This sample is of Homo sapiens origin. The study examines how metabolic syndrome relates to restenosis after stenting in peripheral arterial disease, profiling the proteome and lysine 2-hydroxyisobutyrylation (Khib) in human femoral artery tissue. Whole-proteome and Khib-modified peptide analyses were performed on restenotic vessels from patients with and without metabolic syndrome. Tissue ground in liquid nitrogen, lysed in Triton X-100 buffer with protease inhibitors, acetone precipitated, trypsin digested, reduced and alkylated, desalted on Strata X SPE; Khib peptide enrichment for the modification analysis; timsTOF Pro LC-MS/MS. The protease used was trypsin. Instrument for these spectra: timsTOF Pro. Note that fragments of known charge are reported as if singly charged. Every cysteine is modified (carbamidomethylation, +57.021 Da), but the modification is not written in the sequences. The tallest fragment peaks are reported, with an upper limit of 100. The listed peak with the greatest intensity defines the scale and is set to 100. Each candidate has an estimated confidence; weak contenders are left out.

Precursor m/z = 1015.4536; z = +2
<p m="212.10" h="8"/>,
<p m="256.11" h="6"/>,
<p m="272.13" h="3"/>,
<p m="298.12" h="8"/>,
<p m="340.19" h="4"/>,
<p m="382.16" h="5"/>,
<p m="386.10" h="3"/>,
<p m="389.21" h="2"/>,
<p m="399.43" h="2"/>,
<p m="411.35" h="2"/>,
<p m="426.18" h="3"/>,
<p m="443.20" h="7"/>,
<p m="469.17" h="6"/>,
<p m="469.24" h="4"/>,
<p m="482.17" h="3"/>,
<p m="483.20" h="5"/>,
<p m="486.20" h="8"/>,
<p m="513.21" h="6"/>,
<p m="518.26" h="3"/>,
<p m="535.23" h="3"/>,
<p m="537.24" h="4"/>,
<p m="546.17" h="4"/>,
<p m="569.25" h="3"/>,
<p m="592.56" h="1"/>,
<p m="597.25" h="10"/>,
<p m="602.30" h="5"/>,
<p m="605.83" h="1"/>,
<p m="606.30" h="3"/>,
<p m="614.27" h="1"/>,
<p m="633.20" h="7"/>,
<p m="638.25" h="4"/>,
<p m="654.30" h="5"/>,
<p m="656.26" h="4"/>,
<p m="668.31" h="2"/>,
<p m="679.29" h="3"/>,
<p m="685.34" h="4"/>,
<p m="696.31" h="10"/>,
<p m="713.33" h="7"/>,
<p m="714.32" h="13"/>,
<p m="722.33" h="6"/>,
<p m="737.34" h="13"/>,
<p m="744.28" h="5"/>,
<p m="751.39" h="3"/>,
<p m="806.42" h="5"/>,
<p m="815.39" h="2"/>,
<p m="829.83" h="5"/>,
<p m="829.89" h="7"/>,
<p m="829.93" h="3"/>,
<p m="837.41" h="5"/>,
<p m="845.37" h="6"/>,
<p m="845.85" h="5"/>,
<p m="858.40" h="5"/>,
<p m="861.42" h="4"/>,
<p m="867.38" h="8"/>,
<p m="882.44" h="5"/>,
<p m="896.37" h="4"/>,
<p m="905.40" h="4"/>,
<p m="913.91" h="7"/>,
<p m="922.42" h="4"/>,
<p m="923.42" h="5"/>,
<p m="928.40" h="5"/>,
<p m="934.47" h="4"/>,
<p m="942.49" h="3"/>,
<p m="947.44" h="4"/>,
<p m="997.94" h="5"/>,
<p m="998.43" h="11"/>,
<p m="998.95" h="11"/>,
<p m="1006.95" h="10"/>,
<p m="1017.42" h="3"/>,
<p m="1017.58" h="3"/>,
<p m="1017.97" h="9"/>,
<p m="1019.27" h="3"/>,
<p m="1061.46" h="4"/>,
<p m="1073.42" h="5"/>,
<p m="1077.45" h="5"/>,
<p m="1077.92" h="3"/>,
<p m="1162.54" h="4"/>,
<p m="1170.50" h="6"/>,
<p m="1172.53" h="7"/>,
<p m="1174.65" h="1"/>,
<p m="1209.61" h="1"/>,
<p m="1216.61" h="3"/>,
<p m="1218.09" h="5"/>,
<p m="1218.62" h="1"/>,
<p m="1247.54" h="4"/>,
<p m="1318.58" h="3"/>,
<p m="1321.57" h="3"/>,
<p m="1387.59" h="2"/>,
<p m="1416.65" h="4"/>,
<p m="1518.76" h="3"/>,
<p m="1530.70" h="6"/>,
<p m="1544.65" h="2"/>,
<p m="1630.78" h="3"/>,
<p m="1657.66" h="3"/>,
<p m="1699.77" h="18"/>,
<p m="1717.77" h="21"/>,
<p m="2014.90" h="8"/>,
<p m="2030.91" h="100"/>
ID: WQQGNVFSCSVMHEALH
Estimated confidence: 0.99
Alternatives: -
Modified residues: only the fixed ones
Formula: C88H128N26O26S2
Precursor error: -0.4 ppm
Intensity explained: 23%
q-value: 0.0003
Specificity: one end was not made by the enzyme
Matched peaks: 469.24 [y4]; 606.30 [y5]; 737.34 [y6]; 923.42 [y8]; 1170.50 [y10]; 1416.65 [y12]; 1530.70 [y13]; 858.40 [y15^2]; 922.42 [y16^2]; 443.20 [b3]; 614.27 [b5]; 713.33 [b6]; 947.44 [b8]; 845.85 [b14^2]; 913.91 [y16-NH3^2]; 298.12 [b2-NH3]; 426.18 [b3-NH3]; 483.20 [b4-NH3]; 597.25 [b5-NH3]; 696.31 [b6-NH3]; 1544.65 [b13-NH3]; 1006.95 [prec-NH3^2]; 482.17 [internal-FSCS]